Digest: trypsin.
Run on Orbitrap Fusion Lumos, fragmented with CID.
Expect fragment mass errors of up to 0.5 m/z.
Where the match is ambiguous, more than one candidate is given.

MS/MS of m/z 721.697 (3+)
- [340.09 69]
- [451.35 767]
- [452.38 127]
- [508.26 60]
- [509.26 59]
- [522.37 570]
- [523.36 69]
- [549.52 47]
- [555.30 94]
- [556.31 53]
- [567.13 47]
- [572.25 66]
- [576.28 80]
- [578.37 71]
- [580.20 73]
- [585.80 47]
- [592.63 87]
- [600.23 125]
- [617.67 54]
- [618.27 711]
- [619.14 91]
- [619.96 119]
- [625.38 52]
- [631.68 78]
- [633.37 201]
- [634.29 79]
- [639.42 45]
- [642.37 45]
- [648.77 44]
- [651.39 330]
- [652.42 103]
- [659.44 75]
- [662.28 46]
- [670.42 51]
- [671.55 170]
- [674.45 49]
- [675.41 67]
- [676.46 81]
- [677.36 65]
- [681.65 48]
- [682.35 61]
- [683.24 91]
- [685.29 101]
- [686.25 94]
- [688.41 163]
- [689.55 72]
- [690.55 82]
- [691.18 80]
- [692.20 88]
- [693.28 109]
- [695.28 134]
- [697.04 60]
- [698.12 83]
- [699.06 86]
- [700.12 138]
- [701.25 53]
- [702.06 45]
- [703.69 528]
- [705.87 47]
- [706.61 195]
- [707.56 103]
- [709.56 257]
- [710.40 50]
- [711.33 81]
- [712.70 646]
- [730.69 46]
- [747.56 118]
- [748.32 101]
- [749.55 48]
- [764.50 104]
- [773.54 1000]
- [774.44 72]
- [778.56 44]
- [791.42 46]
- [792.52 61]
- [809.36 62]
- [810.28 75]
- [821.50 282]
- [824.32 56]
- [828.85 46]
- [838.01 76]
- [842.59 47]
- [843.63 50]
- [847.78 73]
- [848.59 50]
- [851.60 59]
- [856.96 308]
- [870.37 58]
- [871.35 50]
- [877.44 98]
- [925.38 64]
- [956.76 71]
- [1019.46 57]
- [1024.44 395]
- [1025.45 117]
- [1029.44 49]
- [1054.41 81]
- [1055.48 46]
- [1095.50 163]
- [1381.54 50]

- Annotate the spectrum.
  - y11²⁺, 773.54
- y1, 451.35
- b5, 618.27
- y2, 522.37
- y3, 651.39
- b15²⁺, 856.96
- b14²⁺, 821.50
- y3-H2O, 633.37
- y1 M+1, 452.38
- b5-H2O, 600.23
- y8²⁺, 619.96
- y4, 764.50
- y3 M+1, 652.42
- y7²⁺, 555.30
- b5 M+1, 619.14
- b10²⁺, 592.63
- b9, 1054.41
- y9²⁺, 676.46
- y3-H2O M+1, 634.29
- y12²⁺, 838.01
- y2 M+1, 523.36
- b8, 925.38
- y5, 851.60
- b9 M+1, 1055.48

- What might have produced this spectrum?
  EEVMEPPLEEESLEAK(tmtpro), very high